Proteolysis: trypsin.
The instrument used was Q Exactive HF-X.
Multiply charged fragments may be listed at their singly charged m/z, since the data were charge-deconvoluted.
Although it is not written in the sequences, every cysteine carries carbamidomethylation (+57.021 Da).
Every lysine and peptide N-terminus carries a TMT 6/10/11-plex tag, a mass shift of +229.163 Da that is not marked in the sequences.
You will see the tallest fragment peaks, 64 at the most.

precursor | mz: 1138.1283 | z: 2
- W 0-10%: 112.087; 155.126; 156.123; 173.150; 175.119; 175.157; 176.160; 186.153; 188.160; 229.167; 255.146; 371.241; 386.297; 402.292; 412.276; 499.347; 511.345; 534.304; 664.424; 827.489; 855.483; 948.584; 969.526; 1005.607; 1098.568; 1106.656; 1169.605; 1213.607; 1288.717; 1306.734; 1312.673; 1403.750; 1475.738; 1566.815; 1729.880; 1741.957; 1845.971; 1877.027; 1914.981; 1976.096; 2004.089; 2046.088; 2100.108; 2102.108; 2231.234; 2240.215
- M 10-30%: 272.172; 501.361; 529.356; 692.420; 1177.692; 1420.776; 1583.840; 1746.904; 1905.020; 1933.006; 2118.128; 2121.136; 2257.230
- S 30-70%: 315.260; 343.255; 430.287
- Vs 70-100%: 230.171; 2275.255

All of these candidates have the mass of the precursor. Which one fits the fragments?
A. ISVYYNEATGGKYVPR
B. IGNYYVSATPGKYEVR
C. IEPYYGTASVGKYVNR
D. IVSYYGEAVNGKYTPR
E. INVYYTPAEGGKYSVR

ISVYYNEATGGKYVPR, listed as A. The counts of b and y ions that match are 25 for A, 4 for B, 3 for C, 11 for D and 3 for E.

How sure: almost certain, 99%
Ions assigned: y1 175.119; y2 272.172; y3 371.241; y4 534.304; y6 948.584; y7 1005.607; y8 1106.656; y9 1177.692; y10 1306.734; y11 1420.776; y12 1583.840; y13 1746.904; y14 1845.971; y15 1933.006; b1 343.255; b2 430.287; b3 529.356; b4 692.420; b5 855.483; b6 969.526; b7 1098.568; b8 1169.605; b12 1741.957; b13 1905.020; b14 2004.089; y2-17 255.146; y10-18 1288.717; y11-17 1403.750; y12-17 1566.815; y13-17 1729.880; y15-18 1914.981; b2-18 412.276; b3-18 511.345; a1 315.260; a2 402.292; a3 501.361; a4 664.424; a5 827.489; a13 1877.027; a14 1976.096; prec 2275.255; immonium R-17 112.087; whole tag 230.171